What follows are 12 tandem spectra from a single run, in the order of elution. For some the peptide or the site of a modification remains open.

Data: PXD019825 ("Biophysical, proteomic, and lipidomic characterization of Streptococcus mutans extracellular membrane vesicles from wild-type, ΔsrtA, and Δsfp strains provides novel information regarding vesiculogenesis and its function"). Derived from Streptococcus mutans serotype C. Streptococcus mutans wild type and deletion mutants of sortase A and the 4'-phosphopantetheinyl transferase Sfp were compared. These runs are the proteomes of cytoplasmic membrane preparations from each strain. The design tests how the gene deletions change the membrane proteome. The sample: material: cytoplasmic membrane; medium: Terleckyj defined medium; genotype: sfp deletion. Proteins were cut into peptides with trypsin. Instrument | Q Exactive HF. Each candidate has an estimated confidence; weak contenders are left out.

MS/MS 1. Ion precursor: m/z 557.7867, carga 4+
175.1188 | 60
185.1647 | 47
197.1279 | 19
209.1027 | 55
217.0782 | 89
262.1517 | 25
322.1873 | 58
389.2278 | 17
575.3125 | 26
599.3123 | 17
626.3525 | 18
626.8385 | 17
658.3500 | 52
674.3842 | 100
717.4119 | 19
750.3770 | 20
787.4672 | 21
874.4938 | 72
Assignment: AHLIEEGYDEAM(ox)GVRPLRR [highly likely, 90%]
Molecular formula: C95H154N30O30S
Precursor error: +0.4 ppm
Share of listed intensity explained: 36%
Bonds covered: 5 of 18
Source protein: ATP-dependent Clp protease ATP-binding subunit (IGS65_003420, A0AAX1K4C1)
Stretches of unproven order: A1-H2, I4-G7, D9-R18
Peak assignments:
175.1188 | 60 = y1
185.1647 | 47 = ?
197.1279 | 19 = ?
209.1027 | 55 = b2
217.0782 | 89 = ?
262.1517 | 25 = ?
322.1873 | 58 = b3
389.2278 | 17 = ?
575.3125 | 26 = ?
599.3123 | 17 = ?
626.3525 | 18 = y11-CH4SO 2+
626.8385 | 17 = ?
658.3500 | 52 = y11 2+
674.3842 | 100 = ?
717.4119 | 19 = ?
750.3770 | 20 = b7
787.4672 | 21 = ?
874.4938 | 72 = ?

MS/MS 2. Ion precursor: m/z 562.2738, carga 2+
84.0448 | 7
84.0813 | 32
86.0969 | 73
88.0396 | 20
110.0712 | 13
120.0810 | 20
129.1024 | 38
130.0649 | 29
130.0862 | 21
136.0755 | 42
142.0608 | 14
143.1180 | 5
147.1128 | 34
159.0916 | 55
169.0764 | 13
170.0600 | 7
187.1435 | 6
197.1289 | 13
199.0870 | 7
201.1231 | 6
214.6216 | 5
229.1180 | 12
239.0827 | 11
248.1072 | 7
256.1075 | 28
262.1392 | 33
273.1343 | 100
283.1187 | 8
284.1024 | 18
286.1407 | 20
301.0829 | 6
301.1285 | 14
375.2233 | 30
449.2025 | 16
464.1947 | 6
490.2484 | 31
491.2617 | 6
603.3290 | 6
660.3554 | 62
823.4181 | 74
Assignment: NWYGIDLDK [almost certain, 99%]
Molecular formula: C52H74N12O16
Precursor error: -1.4 ppm
Share of listed intensity explained: 79%
Bonds covered: 7 of 8
Source protein: Type-2 restriction enzyme (SMU_506, Q8DVI2)
Stretches of unproven order: N1-W2
Peak assignments:
84.0448 | 7 = ?
84.0813 | 32 = imm. K-NH3
86.0969 | 73 = imm. L/I
88.0396 | 20 = imm. D
110.0712 | 13 = ?
120.0810 | 20 = ?
129.1024 | 38 = y1-H2O
130.0649 | 29 = ?
130.0862 | 21 = y1-NH3
136.0755 | 42 = imm. Y
142.0608 | 14 = ?
143.1180 | 5 = ?
147.1128 | 34 = y1
159.0916 | 55 = imm. W
169.0764 | 13 = ?
170.0600 | 7 = ?
187.1435 | 6 = ?
197.1289 | 13 = ?
199.0870 | 7 = ?
201.1231 | 6 = internal ID-CO
214.6216 | 5 = ?
229.1180 | 12 = internal ID
239.0827 | 11 = ?
248.1072 | 7 = ?
256.1075 | 28 = ?
262.1392 | 33 = y2
273.1343 | 100 = a2
283.1187 | 8 = b2-H2O
284.1024 | 18 = b2-NH3
286.1407 | 20 = internal GID
301.0829 | 6 = ?
301.1285 | 14 = b2
375.2233 | 30 = y3
449.2025 | 16 = internal YGID
464.1947 | 6 = b3
490.2484 | 31 = y4
491.2617 | 6 = ?
603.3290 | 6 = y5
660.3554 | 62 = y6
823.4181 | 74 = y7

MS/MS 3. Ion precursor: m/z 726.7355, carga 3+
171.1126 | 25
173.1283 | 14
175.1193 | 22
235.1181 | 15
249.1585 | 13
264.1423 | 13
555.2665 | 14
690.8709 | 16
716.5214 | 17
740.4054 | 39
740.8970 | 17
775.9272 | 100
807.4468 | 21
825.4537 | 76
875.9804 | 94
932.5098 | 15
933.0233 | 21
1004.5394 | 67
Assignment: GLGSLTVAVVTRPFGFEGSKR [highly likely, 90%]
Molecular formula: C98H160N28O28
Precursor error: -5.1 ppm
Share of listed intensity explained: 76%
Bonds covered: 8 of 20
Source protein: Cell division protein FtsZ (ftsZ, A0AAX1K0U4)
Stretches of unproven order: G1-L2, G3-S4, V10-K20
Peak assignments:
171.1126 | 25 = b2
173.1283 | 14 = ?
175.1193 | 22 = y1
235.1181 | 15 = ?
249.1585 | 13 = ?
264.1423 | 13 = ?
555.2665 | 14 = ?
690.8709 | 16 = y12 2+
716.5214 | 17 = ?
740.4054 | 39 = y13 2+
740.8970 | 17 = ?
775.9272 | 100 = y14 2+
807.4468 | 21 = ?
825.4537 | 76 = y15 2+
875.9804 | 94 = y16 2+
932.5098 | 15 = y17 2+
933.0233 | 21 = ?
1004.5394 | 67 = y19 2+

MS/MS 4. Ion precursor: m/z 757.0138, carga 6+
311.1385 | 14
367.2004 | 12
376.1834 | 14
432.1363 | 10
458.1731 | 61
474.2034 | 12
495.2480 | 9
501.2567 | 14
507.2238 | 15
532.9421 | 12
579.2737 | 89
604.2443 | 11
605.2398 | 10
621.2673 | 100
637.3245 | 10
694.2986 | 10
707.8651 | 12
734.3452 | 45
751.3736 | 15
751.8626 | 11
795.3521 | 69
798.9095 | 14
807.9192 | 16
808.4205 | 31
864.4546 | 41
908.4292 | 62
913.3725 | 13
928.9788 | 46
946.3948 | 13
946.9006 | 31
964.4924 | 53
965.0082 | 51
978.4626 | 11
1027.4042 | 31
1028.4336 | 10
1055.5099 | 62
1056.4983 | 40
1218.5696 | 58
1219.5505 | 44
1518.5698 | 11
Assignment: GIHKNDKAANDHLSILEAWSDNDTPYLHDDGDNMINMDNK [highly likely, 90%]
Molecular formula: C191H290N56O69S2
Precursor error: +1.0 ppm
Share of listed intensity explained: 41%
Bonds covered: 12 of 39
Source protein: Glucosyltransferase-I (gtfB, P08987)
Stretches of unproven order: G1-A8, A9-L13, L16-E17, W19-T24, P25-L27, H28-M34, D38-K40
Peak assignments:
311.1385 | 14 = y5 2+
367.2004 | 12 = ?
376.1834 | 14 = y3
432.1363 | 10 = internal SDND
458.1731 | 61 = ?
474.2034 | 12 = internal DNMI
495.2480 | 9 = ?
501.2567 | 14 = b14 3+
507.2238 | 15 = y4
532.9421 | 12 = ?
579.2737 | 89 = ?
604.2443 | 11 = y5-NH3
605.2398 | 10 = ?
621.2673 | 100 = y5
637.3245 | 10 = ?
694.2986 | 10 = ?
707.8651 | 12 = b13 2+
734.3452 | 45 = y6
751.3736 | 15 = b14 2+
751.8626 | 11 = ?
795.3521 | 69 = ?
798.9095 | 14 = b15-H2O 2+
807.9192 | 16 = b15 2+
808.4205 | 31 = b15 2+ M+1
864.4546 | 41 = b8
908.4292 | 62 = ?
913.3725 | 13 = ?
928.9788 | 46 = b17 2+
946.3948 | 13 = y16 2+
946.9006 | 31 = ?
964.4924 | 53 = b18 2+
965.0082 | 51 = ?
978.4626 | 11 = ?
1027.4042 | 31 = ?
1028.4336 | 10 = ?
1055.5099 | 62 = ?
1056.4983 | 40 = ?
1218.5696 | 58 = ?
1219.5505 | 44 = ?
1518.5698 | 11 = y13
Likely co-fragmented peptide: MYYFITDPDGYK/2 at m/z 756.84, with 458.1731 b3 | 579.2737 y5 | 605.2398 b4 | 694.2986 y6 | 795.3521 y7 | 908.4292 y8 | 1218.5696 y10

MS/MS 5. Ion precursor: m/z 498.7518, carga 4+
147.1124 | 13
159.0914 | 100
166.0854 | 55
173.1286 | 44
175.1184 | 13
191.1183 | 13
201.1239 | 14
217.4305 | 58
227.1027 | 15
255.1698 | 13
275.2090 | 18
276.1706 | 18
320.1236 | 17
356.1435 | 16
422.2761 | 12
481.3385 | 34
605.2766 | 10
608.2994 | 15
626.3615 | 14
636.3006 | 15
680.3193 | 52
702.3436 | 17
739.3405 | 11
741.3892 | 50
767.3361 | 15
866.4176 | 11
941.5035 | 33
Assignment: AFKPEEYWSIDGFFKK [highly likely, 90%]
Molecular formula: C98H134N20O25
Precursor error: -2.4 ppm
Share of listed intensity explained: 44%
Bonds covered: 7 of 15
Source protein: DNA topoisomerase 1 (topA, A0AAX1K4Q7)
Stretches of unproven order: A1-E6, Y7-W8, S9-I10, G12-F13
Peak assignments:
147.1124 | 13 = y1
159.0914 | 100 = imm. W
166.0854 | 55 = ?
173.1286 | 44 = ?
175.1184 | 13 = ?
191.1183 | 13 = a2
201.1239 | 14 = ?
217.4305 | 58 = ?
227.1027 | 15 = ?
255.1698 | 13 = ?
275.2090 | 18 = y2
276.1706 | 18 = ?
320.1236 | 17 = internal DGF
356.1435 | 16 = internal PEE
422.2761 | 12 = y3
481.3385 | 34 = ?
605.2766 | 10 = ?
608.2994 | 15 = ?
626.3615 | 14 = y5
636.3006 | 15 = ?
680.3193 | 52 = ?
702.3436 | 17 = b6
739.3405 | 11 = ?
741.3892 | 50 = y6
767.3361 | 15 = ?
866.4176 | 11 = ?
941.5035 | 33 = y8

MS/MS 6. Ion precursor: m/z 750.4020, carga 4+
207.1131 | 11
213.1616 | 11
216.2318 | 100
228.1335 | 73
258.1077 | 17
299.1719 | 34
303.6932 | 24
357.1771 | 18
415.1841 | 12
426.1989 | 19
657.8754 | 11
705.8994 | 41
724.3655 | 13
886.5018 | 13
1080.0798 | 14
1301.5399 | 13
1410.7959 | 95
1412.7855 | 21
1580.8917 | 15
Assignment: NLASVDAAVVNNSYAVPAKIDFKTSLYK [about even, 60%] or something else [about even, 40%]
Peak assignments:
207.1131 | 11 = ?
213.1616 | 11 = ?
216.2318 | 100 = ?
228.1335 | 73 = b2
258.1077 | 17 = internal DAA
299.1719 | 34 = b3
303.6932 | 24 = ?
357.1771 | 18 = internal VDAA
415.1841 | 12 = ?
426.1989 | 19 = ?
657.8754 | 11 = ?
705.8994 | 41 = y12 2+
724.3655 | 13 = b8-H2O
886.5018 | 13 = y7
1080.0798 | 14 = ?
1301.5399 | 13 = ?
1410.7959 | 95 = y12
1412.7855 | 21 = ?
1580.8917 | 15 = y14

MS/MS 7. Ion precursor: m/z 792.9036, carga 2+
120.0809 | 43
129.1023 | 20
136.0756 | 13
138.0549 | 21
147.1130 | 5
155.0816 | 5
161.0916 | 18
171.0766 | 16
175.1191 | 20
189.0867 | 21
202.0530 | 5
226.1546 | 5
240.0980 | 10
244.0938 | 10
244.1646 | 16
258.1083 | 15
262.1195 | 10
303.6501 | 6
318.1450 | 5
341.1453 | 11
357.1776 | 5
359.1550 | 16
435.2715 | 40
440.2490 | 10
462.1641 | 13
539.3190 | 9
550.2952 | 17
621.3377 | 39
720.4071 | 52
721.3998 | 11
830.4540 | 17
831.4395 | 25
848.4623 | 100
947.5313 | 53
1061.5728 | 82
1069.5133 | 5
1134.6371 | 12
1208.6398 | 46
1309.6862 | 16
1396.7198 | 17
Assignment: TSSTFNVQVADFIR [almost certain, 99%]
Molecular formula: C70H109N19O23
Precursor error: -1.1 ppm
Share of listed intensity explained: 77%
Bonds covered: 11 of 13
Source protein: RNA polymerase sigma factor SigA (sigA, O33662)
Stretches of unproven order: T1-S2, F12-I13
Peak assignments:
120.0809 | 43 = imm. F
129.1023 | 20 = ?
136.0756 | 13 = ?
138.0549 | 21 = ?
147.1130 | 5 = ?
155.0816 | 5 = ?
161.0916 | 18 = a2
171.0766 | 16 = b2-H2O
175.1191 | 20 = y1
189.0867 | 21 = b2
202.0530 | 5 = ?
226.1546 | 5 = ?
240.0980 | 10 = ?
244.0938 | 10 = ?
244.1646 | 16 = ?
258.1083 | 15 = b3-H2O
262.1195 | 10 = internal FN
303.6501 | 6 = ?
318.1450 | 5 = ?
341.1453 | 11 = ?
357.1776 | 5 = ?
359.1550 | 16 = b4-H2O
435.2715 | 40 = y3
440.2490 | 10 = ?
462.1641 | 13 = ?
539.3190 | 9 = ?
550.2952 | 17 = y4
621.3377 | 39 = y5
720.4071 | 52 = y6
721.3998 | 11 = ?
830.4540 | 17 = y7-H2O
831.4395 | 25 = y7-NH3
848.4623 | 100 = y7
947.5313 | 53 = y8
1061.5728 | 82 = y9
1069.5133 | 5 = ?
1134.6371 | 12 = ?
1208.6398 | 46 = y10
1309.6862 | 16 = y11
1396.7198 | 17 = y12

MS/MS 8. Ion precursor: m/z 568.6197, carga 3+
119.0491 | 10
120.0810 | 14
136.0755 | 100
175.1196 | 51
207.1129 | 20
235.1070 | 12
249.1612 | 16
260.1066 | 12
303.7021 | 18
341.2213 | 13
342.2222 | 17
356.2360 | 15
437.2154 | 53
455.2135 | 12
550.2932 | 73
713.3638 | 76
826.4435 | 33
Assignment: AYMQVGEVLYLFDR [highly likely, 90%]
Molecular formula: C79H118N18O22S
Precursor error: -0.9 ppm
Share of listed intensity explained: 82%
Bonds covered: 6 of 13
Stretches of unproven order: A1-Y2, M3-V8, F12-D13
Peak assignments:
119.0491 | 10 = ?
120.0810 | 14 = imm. F
136.0755 | 100 = imm. Y
175.1196 | 51 = y1
207.1129 | 20 = a2
235.1070 | 12 = b2
249.1612 | 16 = ?
260.1066 | 12 = internal MQ
303.7021 | 18 = ?
341.2213 | 13 = ?
342.2222 | 17 = ?
356.2360 | 15 = ?
437.2154 | 53 = y3
455.2135 | 12 = ?
550.2932 | 73 = y4
713.3638 | 76 = y5
826.4435 | 33 = y6

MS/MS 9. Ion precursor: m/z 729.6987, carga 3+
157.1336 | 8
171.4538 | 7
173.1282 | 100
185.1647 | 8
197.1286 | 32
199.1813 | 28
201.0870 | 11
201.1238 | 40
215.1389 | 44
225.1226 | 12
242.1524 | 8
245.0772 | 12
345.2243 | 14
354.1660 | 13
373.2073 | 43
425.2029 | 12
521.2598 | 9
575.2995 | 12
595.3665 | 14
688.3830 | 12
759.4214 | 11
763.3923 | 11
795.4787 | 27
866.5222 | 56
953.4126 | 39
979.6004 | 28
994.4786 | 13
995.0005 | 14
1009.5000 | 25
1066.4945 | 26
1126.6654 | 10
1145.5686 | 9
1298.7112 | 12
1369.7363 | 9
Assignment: EIEAMDEAGDFLASIHIGLR [highly likely, 90%]
Molecular formula: C95H151N25O32S
Precursor error: +3.0 ppm
Share of listed intensity explained: 34%
Bonds covered: 8 of 19
Source protein: Methionine aminopeptidase (map, A0AAX1K346)
Stretches of unproven order: E1-E7, G9-D10, S14-I15, H16-I17, G18-R20
Peak assignments:
157.1336 | 8 = ?
171.4538 | 7 = ?
173.1282 | 100 = ?
185.1647 | 8 = ?
197.1286 | 32 = ?
199.1813 | 28 = ?
201.0870 | 11 = ?
201.1238 | 40 = ?
215.1389 | 44 = a2
225.1226 | 12 = b2-H2O
242.1524 | 8 = ?
245.0772 | 12 = ?
345.2243 | 14 = y3
354.1660 | 13 = b3-H2O
373.2073 | 43 = ?
425.2029 | 12 = b4-H2O
521.2598 | 9 = ?
575.2995 | 12 = ?
595.3665 | 14 = y5
688.3830 | 12 = ?
759.4214 | 11 = ?
763.3923 | 11 = ?
795.4787 | 27 = y7
866.5222 | 56 = y8
953.4126 | 39 = ?
979.6004 | 28 = y9
994.4786 | 13 = ?
995.0005 | 14 = ?
1009.5000 | 25 = ?
1066.4945 | 26 = ?
1126.6654 | 10 = y10
1145.5686 | 9 = ?
1298.7112 | 12 = y12
1369.7363 | 9 = y13

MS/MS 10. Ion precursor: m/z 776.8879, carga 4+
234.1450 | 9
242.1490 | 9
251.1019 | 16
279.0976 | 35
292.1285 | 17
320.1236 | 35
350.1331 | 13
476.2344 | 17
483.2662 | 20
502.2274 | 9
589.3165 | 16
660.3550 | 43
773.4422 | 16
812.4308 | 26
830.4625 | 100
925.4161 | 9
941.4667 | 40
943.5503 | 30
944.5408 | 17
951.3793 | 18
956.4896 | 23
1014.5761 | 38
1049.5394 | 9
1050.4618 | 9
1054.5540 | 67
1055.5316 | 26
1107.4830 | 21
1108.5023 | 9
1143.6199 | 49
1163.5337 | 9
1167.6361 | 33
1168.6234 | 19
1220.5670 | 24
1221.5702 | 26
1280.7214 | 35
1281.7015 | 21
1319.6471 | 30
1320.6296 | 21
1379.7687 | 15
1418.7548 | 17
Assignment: YDAYGWHTILVEDGNNIEAIGLAIEEAK [highly likely, 90%]
Molecular formula: C140H210N34O46
Precursor error: +2.8 ppm
Share of listed intensity explained: 50%
Bonds covered: 13 of 27
Stretches of unproven order: Y1-D2, Y4-I9, E12-I17, E25-K28
Peak assignments:
234.1450 | 9 = ?
242.1490 | 9 = internal AIG
251.1019 | 16 = a2
279.0976 | 35 = b2
292.1285 | 17 = internal AYG
320.1236 | 35 = ?
350.1331 | 13 = b3
476.2344 | 17 = y4
483.2662 | 20 = ?
502.2274 | 9 = ?
589.3165 | 16 = y5
660.3550 | 43 = y6
773.4422 | 16 = y7
812.4308 | 26 = ?
830.4625 | 100 = y8
925.4161 | 9 = ?
941.4667 | 40 = ?
943.5503 | 30 = y9
944.5408 | 17 = ?
951.3793 | 18 = ?
956.4896 | 23 = ?
1014.5761 | 38 = y10
1049.5394 | 9 = ?
1050.4618 | 9 = ?
1054.5540 | 67 = ?
1055.5316 | 26 = ?
1107.4830 | 21 = b9
1108.5023 | 9 = ?
1143.6199 | 49 = y11
1163.5337 | 9 = ?
1167.6361 | 33 = ?
1168.6234 | 19 = ?
1220.5670 | 24 = b10
1221.5702 | 26 = b10 M+1
1280.7214 | 35 = ?
1281.7015 | 21 = ?
1319.6471 | 30 = b11
1320.6296 | 21 = ?
1379.7687 | 15 = ?
1418.7548 | 17 = ?

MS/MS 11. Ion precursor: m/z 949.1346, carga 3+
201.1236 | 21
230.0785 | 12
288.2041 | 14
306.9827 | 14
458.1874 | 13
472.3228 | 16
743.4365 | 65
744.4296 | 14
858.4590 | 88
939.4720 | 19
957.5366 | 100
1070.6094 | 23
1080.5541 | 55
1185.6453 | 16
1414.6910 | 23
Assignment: VFNSEEEAIEAVLNDDIVDGDVVVVR [highly likely, 90%]
Molecular formula: C123H197N31O46
Precursor error: -7.3 ppm
Share of listed intensity explained: 70%
Bonds covered: 7 of 25
Source protein: Dihydroxy-acid dehydratase (ilvD, Q8DRT7)
Stretches of unproven order: V1-L13, N14-D15, G20-V22, V23-R26
Peak assignments:
201.1236 | 21 = ?
230.0785 | 12 = ?
288.2041 | 14 = ?
306.9827 | 14 = ?
458.1874 | 13 = internal LNDD
472.3228 | 16 = y4
743.4365 | 65 = y7
744.4296 | 14 = ?
858.4590 | 88 = y8
939.4720 | 19 = ?
957.5366 | 100 = y9
1070.6094 | 23 = y10
1080.5541 | 55 = ?
1185.6453 | 16 = y11
1414.6910 | 23 = y13

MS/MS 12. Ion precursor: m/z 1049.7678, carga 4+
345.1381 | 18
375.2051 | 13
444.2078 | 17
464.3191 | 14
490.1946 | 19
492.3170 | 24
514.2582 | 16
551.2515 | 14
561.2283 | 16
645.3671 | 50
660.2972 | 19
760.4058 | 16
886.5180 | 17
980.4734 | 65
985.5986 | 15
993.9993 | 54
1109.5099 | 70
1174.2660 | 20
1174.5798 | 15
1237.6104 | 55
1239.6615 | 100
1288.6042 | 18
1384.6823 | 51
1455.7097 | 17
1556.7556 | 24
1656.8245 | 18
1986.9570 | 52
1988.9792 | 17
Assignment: YATGDAVMLMDGDLQHPPALIPSFVTAFKEGYDVVSGQR [highly likely, 90%]
Molecular formula: C188H287N47O58S2
Precursor error: +0.6 ppm
Share of listed intensity explained: 77%
Bonds covered: 10 of 38
Source protein: Stress response protein possible glycosyltransferase involved in cell wall biogenesis (csbB, Q8DRY8)
Stretches of unproven order: Y1-H16, P17-I21, P22-V25, G31-Y32, V34-R39
Peak assignments:
345.1381 | 18 = internal ATGD
375.2051 | 13 = ?
444.2078 | 17 = ?
464.3191 | 14 = ?
490.1946 | 19 = b5-H2O
492.3170 | 24 = internal PPALI
514.2582 | 16 = ?
551.2515 | 14 = ?
561.2283 | 16 = b6-H2O
645.3671 | 50 = y6
660.2972 | 19 = b7-H2O
760.4058 | 16 = y7
886.5180 | 17 = ?
980.4734 | 65 = y9
985.5986 | 15 = ?
993.9993 | 54 = y18 2+
1109.5099 | 70 = y10
1174.2660 | 20 = ?
1174.5798 | 15 = ?
1237.6104 | 55 = y11
1239.6615 | 100 = y23 2+
1288.6042 | 18 = ?
1384.6823 | 51 = y12
1455.7097 | 17 = y13
1556.7556 | 24 = y14
1656.8245 | 18 = ?
1986.9570 | 52 = y18
1988.9792 | 17 = ?